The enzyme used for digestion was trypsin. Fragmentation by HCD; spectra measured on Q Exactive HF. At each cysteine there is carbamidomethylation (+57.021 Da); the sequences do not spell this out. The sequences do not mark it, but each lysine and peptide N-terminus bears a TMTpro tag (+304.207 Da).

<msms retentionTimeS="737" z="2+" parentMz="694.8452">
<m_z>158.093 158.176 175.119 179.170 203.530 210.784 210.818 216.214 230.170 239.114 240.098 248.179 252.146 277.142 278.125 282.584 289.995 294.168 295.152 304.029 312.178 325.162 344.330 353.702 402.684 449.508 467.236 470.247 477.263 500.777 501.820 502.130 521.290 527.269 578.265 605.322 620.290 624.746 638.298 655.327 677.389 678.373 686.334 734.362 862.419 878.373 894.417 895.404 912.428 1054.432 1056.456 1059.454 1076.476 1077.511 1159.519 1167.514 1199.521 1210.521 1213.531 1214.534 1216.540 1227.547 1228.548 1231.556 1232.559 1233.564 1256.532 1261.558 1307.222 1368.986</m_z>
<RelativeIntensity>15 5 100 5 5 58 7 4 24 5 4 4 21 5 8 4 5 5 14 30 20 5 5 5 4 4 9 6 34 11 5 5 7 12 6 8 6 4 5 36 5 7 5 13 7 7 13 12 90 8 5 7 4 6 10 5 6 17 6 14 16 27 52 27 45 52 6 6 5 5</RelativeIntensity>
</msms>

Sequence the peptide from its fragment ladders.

Precursor record: m/z 694.8452 | charge 2+ | neutral mass 1387.676 Da.

Stepping through the y ions from the C-terminus, beginning from water plus a proton (19.018):
y1 175.119: +156.101 = R
y2 312.178: +137.059 = H
y4 470.247: +158.069 = perhaps A + S, or G + T (order unknown)
y5 527.269: +57.022 = G
y6 655.327: +128.058 = Q
y8 912.428: +257.101 = perhaps A + W, or C(+57.02) + P, or E + Q (order unknown)
Last y -> MH+ (whole peptide): 476.26 = perhaps D + G, after taking off the terminal +304.21 (order unknown)

b ions, from the N-terminus, starting at a proton (1.007):
b2 477.263: +476.256 = perhaps D + G, after taking off the terminal +304.21 (order unknown)
b3 605.322: +128.059 = Q
b4 734.362: +129.040 = E
b5 862.419: +128.057 = Q
b? 1077.511: +215.092 = perhaps N + T, or Q + S (order unknown)
Gap from the last b ion to MH+ - H2O: 293.16 = perhaps H + R (order unknown)

Together the steps give [476.256 Da]QEQG[158.069 Da]HR, with each open stretch written as its mass.

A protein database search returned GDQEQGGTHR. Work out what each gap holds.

476.256: (+304.21)-GD, 476.256 by calculation
158.069: GT, 158.069 by calculation
Calculated mass 1387.676 Da; observed 1387.676 Da.

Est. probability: 0.99
Peaks accounted for:
- 175.119: y1
- 912.428: y8
- 655.327: y6
- 477.263: b2
- 312.178: y2
- 158.093: y1-NH3
- 295.152: y2-NH3
- 894.417: y8-H2O
- 734.362: b4
- 527.269: y5
- 895.404: y8-NH3
- 605.322: b3
- 862.419: b5
- 470.247: y4
- 1077.511: b8
- 638.298: y6-NH3
- 686.334: prec-NH3(2+)
- 294.168: y2-H2O